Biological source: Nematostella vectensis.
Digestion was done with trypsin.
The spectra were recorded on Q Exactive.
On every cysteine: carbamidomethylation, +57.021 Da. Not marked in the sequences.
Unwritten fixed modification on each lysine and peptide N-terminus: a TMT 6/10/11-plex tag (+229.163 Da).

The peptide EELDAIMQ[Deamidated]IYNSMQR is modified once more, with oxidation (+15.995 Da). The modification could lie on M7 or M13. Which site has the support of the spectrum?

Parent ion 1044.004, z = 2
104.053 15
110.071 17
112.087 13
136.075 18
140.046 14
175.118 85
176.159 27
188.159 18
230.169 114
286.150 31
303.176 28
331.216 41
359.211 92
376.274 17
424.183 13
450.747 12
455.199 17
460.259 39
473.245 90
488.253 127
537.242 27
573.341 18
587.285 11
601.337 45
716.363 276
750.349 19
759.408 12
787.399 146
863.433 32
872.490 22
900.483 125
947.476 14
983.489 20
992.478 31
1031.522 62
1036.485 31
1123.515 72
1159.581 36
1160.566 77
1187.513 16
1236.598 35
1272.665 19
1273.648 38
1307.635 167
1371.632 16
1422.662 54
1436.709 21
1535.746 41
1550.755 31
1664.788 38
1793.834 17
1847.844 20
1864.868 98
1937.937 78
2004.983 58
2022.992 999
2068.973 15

The modification lies on M13, hence EELDAIMQ[Deamidated]IYNSM[Oxidation]QR. Modification at M13 explains b7 at 1031.522, b8 at 1160.566 and b9 at 1273.648; modification at M7 does not.

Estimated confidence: 85%
Competing matches: EELDAIMQIYN[Deamidated]SM[Oxidation]QR	10%
Annotation (first sequence):
Imm-M: 104.05
Imm-R-NH3: 112.09
Imm-Y: 136.08
y1: 175.12
cleaved tag: 230.17
y2-NH3: 286.15
y2: 303.18
a1: 331.22
b1: 359.21
a2: 460.26
y4-CH4SO: 473.25
b2: 488.25
y4: 537.24
a3: 573.34
y5-CH4SO: 587.29
b3: 601.34
b4: 716.36
y6-CH4SO: 750.35
a5: 759.41
b5: 787.40
y7-CH4SO: 863.43
a6: 872.49
b6: 900.48
y8-CH4SO: 992.48
b7: 1031.52
y9-CH4SO: 1123.52
b8: 1160.57
y9: 1187.51
y10-CH4SO: 1236.60
b9: 1273.65
y11-CH4SO: 1307.64
y11: 1371.63
y12-CH4SO: 1422.66
b10: 1436.71
y13-CH4SO: 1535.75
b11: 1550.76
y14-CH4SO: 1664.79